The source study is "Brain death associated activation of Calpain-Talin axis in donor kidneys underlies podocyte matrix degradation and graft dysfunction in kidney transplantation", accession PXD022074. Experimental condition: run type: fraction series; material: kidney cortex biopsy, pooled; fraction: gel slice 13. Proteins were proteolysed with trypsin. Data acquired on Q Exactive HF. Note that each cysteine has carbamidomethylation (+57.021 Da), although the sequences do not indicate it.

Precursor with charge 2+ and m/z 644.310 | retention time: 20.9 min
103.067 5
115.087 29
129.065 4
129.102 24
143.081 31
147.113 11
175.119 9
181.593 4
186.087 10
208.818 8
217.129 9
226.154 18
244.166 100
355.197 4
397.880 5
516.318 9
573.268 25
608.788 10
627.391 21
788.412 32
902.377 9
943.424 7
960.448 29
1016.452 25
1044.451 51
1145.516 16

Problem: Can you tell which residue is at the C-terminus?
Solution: The residue is lysine (K).

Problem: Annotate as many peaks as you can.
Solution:
| m/z | ion |
|---|---|
| 147.113 | y1 |
| 244.166 | y2 |
| 788.412 | y6 |
| 960.448 | y8 |
| 573.268 | y10++ |
| 608.788 | y11++ |
| 143.081 | b2 |
| 1044.451 | b10 |
| 129.102 | y1-H2O |
| 226.154 | y2-H2O |
| 355.197 | y3-H2O |
| 943.424 | y8-NH3 |
| 115.087 | a2 |
| 1016.452 | a10 |
| 129.065 | int. AG |
| 186.087 | int. GQ |

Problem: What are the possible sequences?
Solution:
* AAGQGDMRQEPK - 99%

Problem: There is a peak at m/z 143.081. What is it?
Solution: Identity of m/z 143.081: b2 - the first 2 residues (AA), charge 1+.

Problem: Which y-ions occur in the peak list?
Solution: y1, y2, y6, y8, y10 and y11.